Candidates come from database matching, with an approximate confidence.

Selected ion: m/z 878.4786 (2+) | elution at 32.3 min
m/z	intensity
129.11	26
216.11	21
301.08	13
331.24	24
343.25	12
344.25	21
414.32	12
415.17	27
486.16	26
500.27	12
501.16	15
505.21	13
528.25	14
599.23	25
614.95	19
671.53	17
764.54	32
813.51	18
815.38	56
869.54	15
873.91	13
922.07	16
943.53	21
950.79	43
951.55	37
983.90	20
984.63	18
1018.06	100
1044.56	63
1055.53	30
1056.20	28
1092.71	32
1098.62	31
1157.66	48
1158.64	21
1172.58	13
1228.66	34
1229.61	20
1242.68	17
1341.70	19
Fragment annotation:
- 129.11: y1-H2O
- 216.11: y2-H2O
- 331.24: y3
- 415.17: b4
- 500.27: a5
- 505.21: y5
- 528.25: b5
- 599.23: b6
- 614.95: y12 2+
- 671.53: y13 2+
- 764.54: y15 2+
- 813.51: b8
- 815.38: y8
- 869.54: p-H2O 2+
- 943.53: y9
- 1044.56: y10
- 1157.66: y11
- 1158.64: y11 isotope
- 1228.66: y12
- 1229.61: y12 isotope
- 1341.70: y13
Putative peptide: LDGELAITKPNVSSPSK - 0.99
Mods: none; Chemical formula: C76H130N20O27; Calculated mass: 1754.9414 Da; Mass error: +0.7 ppm; Source protein: EH domain-binding protein 1 (Ehbp1, Q69ZW3); Species: Mus musculus; Neutral mass: 1754.943 Da; Order not fixed by the main ion series: L1-D2, G3-E4, P10-V12, P15-K17

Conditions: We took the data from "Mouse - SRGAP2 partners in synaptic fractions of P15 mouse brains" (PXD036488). The sample analysed here came from Mus musculus. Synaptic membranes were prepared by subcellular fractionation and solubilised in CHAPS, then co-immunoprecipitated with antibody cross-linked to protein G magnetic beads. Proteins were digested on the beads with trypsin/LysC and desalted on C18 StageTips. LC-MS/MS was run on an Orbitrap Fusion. The proteins underwent trypsin digestion. Fragment spectra were generated by HCD and measured on Orbitrap Fusion. MS2 resolution: low (0.5 m/z tolerance).